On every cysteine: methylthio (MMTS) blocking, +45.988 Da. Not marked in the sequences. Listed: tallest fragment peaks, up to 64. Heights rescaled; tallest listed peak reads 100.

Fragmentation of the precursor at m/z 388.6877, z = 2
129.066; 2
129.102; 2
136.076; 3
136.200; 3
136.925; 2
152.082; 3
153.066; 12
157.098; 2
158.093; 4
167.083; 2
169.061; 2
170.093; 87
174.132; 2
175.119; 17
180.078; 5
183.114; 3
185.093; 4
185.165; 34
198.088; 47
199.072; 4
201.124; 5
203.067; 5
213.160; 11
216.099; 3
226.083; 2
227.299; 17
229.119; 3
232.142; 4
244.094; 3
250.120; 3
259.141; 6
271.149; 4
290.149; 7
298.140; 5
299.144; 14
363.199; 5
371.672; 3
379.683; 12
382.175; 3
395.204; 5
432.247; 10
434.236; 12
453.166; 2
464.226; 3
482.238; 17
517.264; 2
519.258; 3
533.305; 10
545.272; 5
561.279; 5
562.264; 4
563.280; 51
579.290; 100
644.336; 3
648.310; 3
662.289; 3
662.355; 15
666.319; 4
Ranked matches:
1. QS(-h2o)PSYGR	0.80
2. another sequence or form	0.20
Observed mass: 775.361 Da
Explained peaks: {"immonium Y": 136.08, "internal-PS-CO": 157.10, "y1-NH3": 158.09, "internal-S(-h2o)P": 167.08, "a2": 170.09, "y1": 175.12, "b2-H2O": 180.08, "internal-PS": 185.09, "b2": 198.09, "y2": 232.14, "y5^2": 290.15, "p-H2O^2": 379.68, "b4": 382.18, "y3": 395.20, "y4-H2O": 464.23, "y4": 482.24, "y5-H2O": 561.28, "y5-NH3": 562.26, "y5": 579.29, "y6": 648.31}

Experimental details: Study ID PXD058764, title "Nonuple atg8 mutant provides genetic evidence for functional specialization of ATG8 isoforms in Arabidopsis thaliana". The material is from Arabidopsis thaliana. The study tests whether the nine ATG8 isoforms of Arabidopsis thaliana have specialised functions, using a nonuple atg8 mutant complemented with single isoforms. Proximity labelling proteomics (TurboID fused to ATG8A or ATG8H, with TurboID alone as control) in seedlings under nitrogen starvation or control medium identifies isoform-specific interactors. Sample details: strain: Col-0; material: seedlings, 7-day-old; extract: streptavidin pull-down of biotinylated proteins, on-bead trypsin digest. Digested with trypsin. Instrument: Orbitrap Exploris 480; fragmentation: HCD.